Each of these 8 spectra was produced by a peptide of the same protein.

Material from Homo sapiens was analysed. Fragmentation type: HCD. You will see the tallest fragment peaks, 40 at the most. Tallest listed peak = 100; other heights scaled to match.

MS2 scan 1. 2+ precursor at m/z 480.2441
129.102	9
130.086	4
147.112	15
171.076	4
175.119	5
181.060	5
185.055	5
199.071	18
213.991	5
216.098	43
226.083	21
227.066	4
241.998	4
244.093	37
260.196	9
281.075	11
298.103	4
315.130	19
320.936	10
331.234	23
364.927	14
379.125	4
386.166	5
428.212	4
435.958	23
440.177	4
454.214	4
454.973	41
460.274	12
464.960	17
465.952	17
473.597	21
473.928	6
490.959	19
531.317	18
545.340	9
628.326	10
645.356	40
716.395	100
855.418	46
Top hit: NEANAEALK
Posterior probability: 99%
Ion assignments:
129.102	9	y1-18
130.086	4	y1-17
147.112	15	y1
171.076	4	?
175.119	5	?
181.060	5	?
185.055	5	?
199.071	18	?
213.991	5	?
216.098	43	a2
226.083	21	b2-18
227.066	4	b2-17
241.998	4	?
244.093	37	b2
260.196	9	y2
281.075	11	?
298.103	4	b3-17
315.130	19	b3
320.936	10	?
331.234	23	y3
364.927	14	?
379.125	4	?
386.166	5	EANA internal
428.212	4	?
435.958	23	?
440.177	4	?
454.214	4	?
454.973	41	?
460.274	12	y4
464.960	17	?
465.952	17	?
473.597	21	?
473.928	6	?
490.959	19	?
531.317	18	y5
545.340	9	?
628.326	10	y6-17
645.356	40	y6
716.395	100	y7
855.418	46	?

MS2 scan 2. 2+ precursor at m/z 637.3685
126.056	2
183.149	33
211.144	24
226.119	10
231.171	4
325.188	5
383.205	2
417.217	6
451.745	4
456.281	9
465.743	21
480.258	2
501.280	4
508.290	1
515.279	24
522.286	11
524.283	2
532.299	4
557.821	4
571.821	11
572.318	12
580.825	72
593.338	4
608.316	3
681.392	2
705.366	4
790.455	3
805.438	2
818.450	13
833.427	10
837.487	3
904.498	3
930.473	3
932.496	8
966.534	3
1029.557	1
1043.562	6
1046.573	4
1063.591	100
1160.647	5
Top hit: LPPERPQPQVL
Posterior probability: 99%
Ion assignments:
126.056	2	?
183.149	33	a2
211.144	24	b2
226.119	10	PQ internal
231.171	4	y2
325.188	5	PQV internal
383.205	2	PER internal
417.217	6	?
451.745	4	?
456.281	9	y4
465.743	21	?
480.258	2	PPER internal
501.280	4	?
508.290	1	?
515.279	24	?
522.286	11	b9^2+
524.283	2	?
532.299	4	y9^2+
557.821	4	?
571.821	11	b10^2+
572.318	12	y10-17^2+
580.825	72	y10^2+
593.338	4	b5
608.316	3	PERPQ internal
681.392	2	y6
705.366	4	PPERPQ internal
790.455	3	a7
805.438	2	?
818.450	13	b7
833.427	10	?
837.487	3	y7
904.498	3	?
930.473	3	?
932.496	8	?
966.534	3	y8
1029.557	1	?
1043.562	6	b9
1046.573	4	y9-17
1063.591	100	y9
1160.647	5	y10

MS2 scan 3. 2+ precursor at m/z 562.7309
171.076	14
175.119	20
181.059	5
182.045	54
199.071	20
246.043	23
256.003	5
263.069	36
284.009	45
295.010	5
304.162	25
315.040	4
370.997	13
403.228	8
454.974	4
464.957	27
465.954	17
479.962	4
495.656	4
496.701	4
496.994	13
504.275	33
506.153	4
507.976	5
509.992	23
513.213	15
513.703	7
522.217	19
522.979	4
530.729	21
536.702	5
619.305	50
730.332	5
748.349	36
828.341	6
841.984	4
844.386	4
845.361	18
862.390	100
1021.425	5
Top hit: DM[Oxidation]NEDTVER
Posterior probability: 99%
Ion assignments:
171.076	14	?
175.119	20	y1
181.059	5	?
182.045	54	?
199.071	20	b2-64
246.043	23	?
256.003	5	?
263.069	36	b2
284.009	45	?
295.010	5	?
304.162	25	y2
315.040	4	?
370.997	13	?
403.228	8	y3
454.974	4	?
464.957	27	?
465.954	17	?
479.962	4	?
495.656	4	?
496.701	4	y8-17^2+
496.994	13	?
504.275	33	y4
506.153	4	b4
507.976	5	?
509.992	23	?
513.213	15	?
513.703	7	?
522.217	19	?
522.979	4	?
530.729	21	parent-64^2+
536.702	5	?
619.305	50	y5
730.332	5	y6-18
748.349	36	y6
828.341	6	?
841.984	4	?
844.386	4	y7-18
845.361	18	y7-17
862.390	100	y7
1021.425	5	?

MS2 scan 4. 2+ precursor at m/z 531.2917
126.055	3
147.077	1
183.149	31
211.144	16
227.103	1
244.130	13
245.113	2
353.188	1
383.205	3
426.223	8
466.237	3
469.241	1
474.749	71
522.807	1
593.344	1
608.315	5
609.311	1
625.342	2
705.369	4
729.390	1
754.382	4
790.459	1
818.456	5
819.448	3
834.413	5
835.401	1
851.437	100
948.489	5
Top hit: LPPERPQPQ
Posterior probability: 99%
Ion assignments:
126.055	3	?
147.077	1	y1
183.149	31	a2
211.144	16	b2
227.103	1	y2-17
244.130	13	y2
245.113	2	?
353.188	1	?
383.205	3	PER internal
426.223	8	y7^2+
466.237	3	y8-17^2+
469.241	1	y4
474.749	71	y8^2+
522.807	1	?
593.344	1	b5
608.315	5	y5-17
609.311	1	?
625.342	2	y5
705.369	4	PPERPQ internal
729.390	1	?
754.382	4	y6
790.459	1	a7
818.456	5	b7
819.448	3	?
834.413	5	y7-17
835.401	1	?
851.437	100	y7
948.489	5	y8

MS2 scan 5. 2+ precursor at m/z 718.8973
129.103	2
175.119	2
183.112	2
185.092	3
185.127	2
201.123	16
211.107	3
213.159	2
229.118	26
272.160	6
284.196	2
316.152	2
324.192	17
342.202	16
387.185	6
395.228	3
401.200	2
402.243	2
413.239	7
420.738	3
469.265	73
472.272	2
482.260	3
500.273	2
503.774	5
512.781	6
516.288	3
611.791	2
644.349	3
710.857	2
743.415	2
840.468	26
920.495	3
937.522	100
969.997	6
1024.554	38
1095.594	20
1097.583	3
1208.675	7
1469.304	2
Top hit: Q[Deamidated]VLASPPVQNGGLR
Posterior probability: 99%
Ion assignments:
129.103	2	?
175.119	2	y1
183.112	2	?
185.092	3	SP internal
185.127	2	LA internal
201.123	16	a2
211.107	3	b2-18
213.159	2	VL internal
229.118	26	b2
272.160	6	LAS internal
284.196	2	VLA internal
316.152	2	?
324.192	17	b3-18
342.202	16	b3
387.185	6	?
395.228	3	b4-18
401.200	2	?
402.243	2	y4
413.239	7	b4
420.738	3	y8^2+
469.265	73	y9^2+
472.272	2	?
482.260	3	b5-18
500.273	2	b5
503.774	5	y10-18^2+
512.781	6	y10^2+
516.288	3	y5
611.791	2	?
644.349	3	y6
710.857	2	?
743.415	2	y7
840.468	26	y8
920.495	3	y9-17
937.522	100	y9
969.997	6	?
1024.554	38	y10
1095.594	20	y11
1097.583	3	?
1208.675	7	y12
1469.304	2	?

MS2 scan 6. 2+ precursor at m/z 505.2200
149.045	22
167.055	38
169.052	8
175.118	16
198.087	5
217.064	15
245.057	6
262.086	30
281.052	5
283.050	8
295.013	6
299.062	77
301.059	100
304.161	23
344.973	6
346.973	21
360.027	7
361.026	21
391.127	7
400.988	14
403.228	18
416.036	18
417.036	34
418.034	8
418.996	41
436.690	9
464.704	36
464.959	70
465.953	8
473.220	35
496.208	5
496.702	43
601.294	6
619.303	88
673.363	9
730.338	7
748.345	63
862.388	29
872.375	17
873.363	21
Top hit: M[Oxidation]NEDTVER
Posterior probability: 99%
Ion assignments:
149.045	22	?
167.055	38	?
169.052	8	?
175.118	16	y1
198.087	5	b2-64
217.064	15	?
245.057	6	b2-17
262.086	30	b2
281.052	5	?
283.050	8	?
295.013	6	?
299.062	77	?
301.059	100	?
304.161	23	y2
344.973	6	?
346.973	21	?
360.027	7	?
361.026	21	?
391.127	7	b3
400.988	14	?
403.228	18	y3
416.036	18	?
417.036	34	?
418.034	8	?
418.996	41	?
436.690	9	?
464.704	36	?
464.959	70	?
465.953	8	?
473.220	35	parent-64^2+
496.208	5	parent-18^2+
496.702	43	parent-17^2+
601.294	6	y5-18
619.303	88	y5
673.363	9	?
730.338	7	y6-18
748.345	63	y6
862.388	29	y7
872.375	17	?
873.363	21	?

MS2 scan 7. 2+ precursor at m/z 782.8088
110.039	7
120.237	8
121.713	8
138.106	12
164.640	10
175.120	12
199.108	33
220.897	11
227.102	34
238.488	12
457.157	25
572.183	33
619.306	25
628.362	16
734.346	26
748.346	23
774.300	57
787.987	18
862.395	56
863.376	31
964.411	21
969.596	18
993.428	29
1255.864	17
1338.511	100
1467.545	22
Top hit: PEDDDMNEDTVER
Posterior probability: 99%
Ion assignments:
110.039	7	?
120.237	8	?
121.713	8	?
138.106	12	?
164.640	10	?
175.120	12	y1
199.108	33	a2
220.897	11	?
227.102	34	b2
238.488	12	?
457.157	25	b4
572.183	33	b5
619.306	25	y5
628.362	16	?
734.346	26	?
748.346	23	y6
774.300	57	parent-17^2+
787.987	18	?
862.395	56	y7
863.376	31	?
964.411	21	?
969.596	18	?
993.428	29	y8
1255.864	17	?
1338.511	100	y11
1467.545	22	y12

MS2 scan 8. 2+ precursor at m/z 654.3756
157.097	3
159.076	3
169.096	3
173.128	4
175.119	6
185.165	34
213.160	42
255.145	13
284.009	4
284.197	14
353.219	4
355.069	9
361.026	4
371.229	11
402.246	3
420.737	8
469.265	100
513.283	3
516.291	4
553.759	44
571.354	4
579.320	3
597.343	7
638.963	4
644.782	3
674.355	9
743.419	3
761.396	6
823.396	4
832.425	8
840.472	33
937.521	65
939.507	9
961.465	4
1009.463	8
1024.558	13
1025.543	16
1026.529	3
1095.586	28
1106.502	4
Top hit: VLASPPVQNGGLR
Posterior probability: 99%
Ion assignments:
157.097	3	?
159.076	3	AS internal
169.096	3	?
173.128	4	?
175.119	6	y1
185.165	34	a2
213.160	42	b2
255.145	13	?
284.009	4	?
284.197	14	b3
353.219	4	b4-18
355.069	9	?
361.026	4	?
371.229	11	b4
402.246	3	y4
420.737	8	y8^2+
469.265	100	y9^2+
513.283	3	?
516.291	4	y5
553.759	44	?
571.354	4	?
579.320	3	?
597.343	7	?
638.963	4	?
644.782	3	?
674.355	9	?
743.419	3	y7
761.396	6	?
823.396	4	?
832.425	8	?
840.472	33	y8
937.521	65	y9
939.507	9	?
961.465	4	?
1009.463	8	?
1024.558	13	y10
1025.543	16	?
1026.529	3	?
1095.586	28	y11
1106.502	4	?

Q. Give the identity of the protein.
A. RELT-like protein 2 (RELL2, Q8NC24).

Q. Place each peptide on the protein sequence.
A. PEDDDMNEDTVER (62-74), DMNEDTVER (66-74), MNEDTVER (67-74), NEANAEALK (82-90), LPPERPQPQ (222-230), LPPERPQPQVL (222-232), QVLASPPVQNGGLR (230-243), VLASPPVQNGGLR (231-243).

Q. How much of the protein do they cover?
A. 15% of the sequence (44 out of 303 residues).